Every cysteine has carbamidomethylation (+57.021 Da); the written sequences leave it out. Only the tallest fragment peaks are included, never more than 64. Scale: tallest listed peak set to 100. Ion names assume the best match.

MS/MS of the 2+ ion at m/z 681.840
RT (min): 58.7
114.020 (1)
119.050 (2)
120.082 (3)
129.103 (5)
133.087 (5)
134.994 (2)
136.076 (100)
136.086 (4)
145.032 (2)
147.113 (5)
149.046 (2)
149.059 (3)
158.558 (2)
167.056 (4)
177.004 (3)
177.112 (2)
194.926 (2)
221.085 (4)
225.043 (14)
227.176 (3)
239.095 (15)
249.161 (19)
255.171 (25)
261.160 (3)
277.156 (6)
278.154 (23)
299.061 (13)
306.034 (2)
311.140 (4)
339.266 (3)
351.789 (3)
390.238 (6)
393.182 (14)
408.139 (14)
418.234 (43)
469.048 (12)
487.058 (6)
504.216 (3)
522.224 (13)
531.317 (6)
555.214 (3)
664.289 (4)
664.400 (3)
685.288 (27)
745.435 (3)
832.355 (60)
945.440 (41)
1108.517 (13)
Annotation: 147.113 [y1 +K], 278.154 [y2 +M], 393.182 [y3 +D], 522.224 [y4 +E], 685.288 [y5 +Y], 832.355 [y6 +F], 945.440 [y7 +L], 255.171 [b2 +(+42.01)-VL], 418.234 [b3 +Y], 531.317 [b4 +L], 129.103 [y1-H2O], 504.216 [y4-H2O], 227.176 [a2], 390.238 [a3], 249.161 [int LY-CO], 261.160 [int LF], 277.156 [int LY], 311.140 [int FY], 408.139 [int YED], 555.214 [int FYED], 120.082 [imm F], 136.076 [imm Y]
ID: (+42.01)-VLYLFYEDMK (99%)
Modified residues: acetylation on the N-terminus
Formula: C66H95N11O18S
Calculated monoisotopic mass: 1361.6577 Da
Intensity explained: 77%
Residues whose order the peaks leave open: V1-L2

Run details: Derived from Homo sapiens. Precursors were fragmented using HCD.